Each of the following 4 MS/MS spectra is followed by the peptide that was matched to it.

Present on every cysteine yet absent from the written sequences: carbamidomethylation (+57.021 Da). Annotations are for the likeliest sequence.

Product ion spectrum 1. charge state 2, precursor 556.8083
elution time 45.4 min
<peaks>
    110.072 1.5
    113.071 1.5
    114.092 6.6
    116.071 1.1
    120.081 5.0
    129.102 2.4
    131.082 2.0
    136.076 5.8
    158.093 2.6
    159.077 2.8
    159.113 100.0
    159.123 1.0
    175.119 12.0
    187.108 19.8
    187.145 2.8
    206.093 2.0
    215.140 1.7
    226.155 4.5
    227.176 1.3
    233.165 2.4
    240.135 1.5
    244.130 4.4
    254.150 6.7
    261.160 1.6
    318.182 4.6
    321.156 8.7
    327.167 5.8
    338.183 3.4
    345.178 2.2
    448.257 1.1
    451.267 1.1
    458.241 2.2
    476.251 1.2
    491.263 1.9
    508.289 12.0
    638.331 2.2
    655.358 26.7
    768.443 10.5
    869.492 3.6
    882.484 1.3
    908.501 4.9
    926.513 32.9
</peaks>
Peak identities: immonium F (120.081), int GT-CO (131.082), immonium Y (136.076), y1-NH3 (158.093), int GT (159.077), a2 (159.113), y1 (175.119), b2 (187.108), int TI-CO (187.145), int TI (215.140), int IF-CO (233.165), b3 (244.130), int IF (261.160), int IFG (318.182), y2-NH3 (321.156), b4-H2O (327.167), y2 (338.183), b4 (345.178), y3 (451.267), y4-NH3 (491.263), y4 (508.289), y5-NH3 (638.331), y5 (655.358), y6 (768.443), y7 (869.492), y8-H2O (908.501), y8 (926.513)
ID: SVGTIFGIYR
Confidence in the match: 0.99

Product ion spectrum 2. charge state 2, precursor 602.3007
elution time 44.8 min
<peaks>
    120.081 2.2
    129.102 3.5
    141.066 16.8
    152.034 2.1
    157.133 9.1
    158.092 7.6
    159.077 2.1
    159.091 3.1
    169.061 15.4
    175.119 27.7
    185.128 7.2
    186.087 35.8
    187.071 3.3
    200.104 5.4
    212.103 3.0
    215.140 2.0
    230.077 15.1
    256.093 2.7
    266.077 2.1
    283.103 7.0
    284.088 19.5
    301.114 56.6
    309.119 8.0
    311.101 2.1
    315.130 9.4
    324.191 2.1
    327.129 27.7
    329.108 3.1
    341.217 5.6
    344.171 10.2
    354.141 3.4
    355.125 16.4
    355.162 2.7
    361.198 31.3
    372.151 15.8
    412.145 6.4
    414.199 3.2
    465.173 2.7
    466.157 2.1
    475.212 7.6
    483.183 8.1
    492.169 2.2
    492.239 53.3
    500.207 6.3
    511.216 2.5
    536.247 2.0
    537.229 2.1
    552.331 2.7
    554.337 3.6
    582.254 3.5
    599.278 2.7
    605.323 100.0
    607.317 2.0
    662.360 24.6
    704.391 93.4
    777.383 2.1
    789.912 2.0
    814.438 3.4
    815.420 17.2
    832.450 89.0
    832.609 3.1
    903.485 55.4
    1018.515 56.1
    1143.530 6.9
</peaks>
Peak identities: a2 (158.092), int DA-CO (159.077), immonium W (159.091), b2-NH3 (169.061), y1 (175.119), b2 (186.087), int DA (187.071), int AQ (200.104), int ND (230.077), b3-H2O (283.103), b3-NH3 (284.088), b3 (301.114), int DAQ (315.130), int QVL (341.217), y2-NH3 (344.171), b4-H2O (354.141), b4-NH3 (355.125), y2 (361.198), b4 (372.151), int DAQV (414.199), y3-NH3 (475.212), b5-NH3 (483.183), y3 (492.239), b5 (500.207), b6-NH3 (582.254), b6 (599.278), y4 (605.323), y5 (704.391), y6-NH3 (815.420), y6 (832.450), y7 (903.485), y8 (1018.515)
ID: ANDAQVLMWR
Confidence in the match: 0.99

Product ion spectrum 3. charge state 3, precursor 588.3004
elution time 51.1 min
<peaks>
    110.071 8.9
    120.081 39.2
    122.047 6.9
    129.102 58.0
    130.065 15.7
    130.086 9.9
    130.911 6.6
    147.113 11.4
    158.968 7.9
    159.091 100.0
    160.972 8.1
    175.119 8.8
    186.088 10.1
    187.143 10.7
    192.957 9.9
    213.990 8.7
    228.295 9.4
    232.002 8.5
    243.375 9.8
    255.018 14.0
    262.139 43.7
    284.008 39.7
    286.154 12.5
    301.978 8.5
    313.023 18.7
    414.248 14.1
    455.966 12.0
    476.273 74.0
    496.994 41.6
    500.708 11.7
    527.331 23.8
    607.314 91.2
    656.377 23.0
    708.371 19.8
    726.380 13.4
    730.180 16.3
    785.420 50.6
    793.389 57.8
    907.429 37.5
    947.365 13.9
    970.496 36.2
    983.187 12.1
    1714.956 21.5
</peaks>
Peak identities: y1-H2O (129.102), y1-NH3 (130.086), y1 (147.113), immonium W (159.091), int AN (186.088), y2 (262.139), int WV (286.154), b3 (414.248), y4 (476.273), b4 (527.331), y5 (607.314), b5 (656.377), b6 (785.420), y6 (793.389), y7 (907.429), b8 (970.496)
ID: KWVIEEANWMTLDK
Confidence in the match: 0.99

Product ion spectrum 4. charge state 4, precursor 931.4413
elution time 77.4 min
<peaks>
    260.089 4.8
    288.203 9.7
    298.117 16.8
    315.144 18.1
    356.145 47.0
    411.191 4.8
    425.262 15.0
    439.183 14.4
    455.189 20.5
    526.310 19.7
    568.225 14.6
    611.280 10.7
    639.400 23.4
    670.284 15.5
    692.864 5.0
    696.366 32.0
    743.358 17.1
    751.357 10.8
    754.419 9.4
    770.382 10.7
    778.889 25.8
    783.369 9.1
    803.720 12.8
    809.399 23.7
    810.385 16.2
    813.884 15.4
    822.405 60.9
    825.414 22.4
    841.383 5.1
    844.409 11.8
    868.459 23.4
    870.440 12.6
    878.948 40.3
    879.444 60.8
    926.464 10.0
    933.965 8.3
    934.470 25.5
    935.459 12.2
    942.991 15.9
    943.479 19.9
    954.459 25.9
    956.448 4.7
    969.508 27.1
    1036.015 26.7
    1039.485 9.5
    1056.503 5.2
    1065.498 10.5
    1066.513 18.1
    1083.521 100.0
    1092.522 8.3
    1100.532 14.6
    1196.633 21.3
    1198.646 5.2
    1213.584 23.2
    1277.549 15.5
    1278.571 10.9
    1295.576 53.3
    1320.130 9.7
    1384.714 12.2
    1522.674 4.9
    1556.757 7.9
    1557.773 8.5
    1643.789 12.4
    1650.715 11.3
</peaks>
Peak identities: int SGD (260.089), y2 (288.203), int WQ (315.144), int EEP (356.145), y3 (425.262), int EPDP (439.183), y4 (526.310), int PDPEE (568.225), y5 (639.400), int PEEWQ (670.284), y12++ (692.864), y6 (754.419), y14-NH3++ (770.382), y14++ (778.889), int PEEWQL (783.369), y21+++ (809.399), y15-NH3++ (813.884), y15++ (822.405), y7 (868.459), y16-NH3++ (870.440), y16++ (878.948), y16++ iso1 (879.444), y17-H2O++ (933.965), y17-NH3++ (934.470), y17++ (942.991), y8 (969.508), y18++ (1036.015), y9-NH3 (1066.513), b18++ (1083.521), y19++ (1100.532), y10 (1196.633), y21++ (1213.584), b23++ (1320.130), y12 (1384.714), y14 (1556.757), y14 iso1 (1557.773), y15 (1643.789)
ID: ADIRIKEEEPDPEEWQLSGDSTLNTNDLTHLR picked at isotope +1
Confidence in the match: 0.90

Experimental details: The sample analysed here came from Homo sapiens. Fragmentation | HCD.